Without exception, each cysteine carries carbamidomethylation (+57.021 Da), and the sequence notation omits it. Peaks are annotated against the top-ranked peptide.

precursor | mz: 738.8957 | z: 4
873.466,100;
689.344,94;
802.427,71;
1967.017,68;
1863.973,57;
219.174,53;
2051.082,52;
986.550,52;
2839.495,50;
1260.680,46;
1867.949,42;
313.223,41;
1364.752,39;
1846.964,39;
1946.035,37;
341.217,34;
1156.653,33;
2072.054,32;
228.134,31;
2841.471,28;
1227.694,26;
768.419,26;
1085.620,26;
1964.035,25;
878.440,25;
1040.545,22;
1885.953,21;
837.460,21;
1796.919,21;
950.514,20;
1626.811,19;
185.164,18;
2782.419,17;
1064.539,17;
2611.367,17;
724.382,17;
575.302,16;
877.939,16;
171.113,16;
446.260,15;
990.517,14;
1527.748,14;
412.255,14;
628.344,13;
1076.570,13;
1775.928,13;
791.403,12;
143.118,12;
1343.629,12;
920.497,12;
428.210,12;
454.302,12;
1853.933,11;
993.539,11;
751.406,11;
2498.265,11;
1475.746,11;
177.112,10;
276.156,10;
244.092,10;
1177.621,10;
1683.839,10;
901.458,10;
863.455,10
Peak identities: a2 at 143.118, b2 at 171.113, b3 at 228.134, int. NE at 244.092, y2 at 276.156, a4 at 313.223, b4 at 341.217, int. ILAN at 412.255, int. LANE at 428.210, y4 at 446.260, b5 at 454.302, y5 at 575.302, y6 at 689.344, b8 at 768.419, y7 at 802.427, y8 at 873.466, y9 at 986.550, b21(2+) at 1040.545, y10 at 1085.620, y11 at 1156.653, y12 at 1227.694, y13 at 1364.752, b15 at 1475.746, b18 at 1796.919, b19 at 1867.949, y18 at 1885.953, b20 at 1967.017, y20 at 2072.054, y28 at 2839.495
Proposed peptide: IGGILANELSVDEAALHAAVIAINEAVEK plus a sodium ion in place of a proton (+21.982 Da), site not determined (90%)
Protein match: Ras GTPase-activating-like protein IQGAP2 (IQGAP2, Q13576); Observed mass: 2951.554 Da

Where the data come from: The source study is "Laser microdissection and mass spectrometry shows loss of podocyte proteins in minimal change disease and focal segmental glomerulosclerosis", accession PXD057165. This one is from Homo sapiens. Experimental condition: material: kidney glomeruli (laser-microdissected, FFPE biopsy); clinical group: membranous nephropathy. Proteins were proteolysed with trypsin. MS instrument: Q Exactive.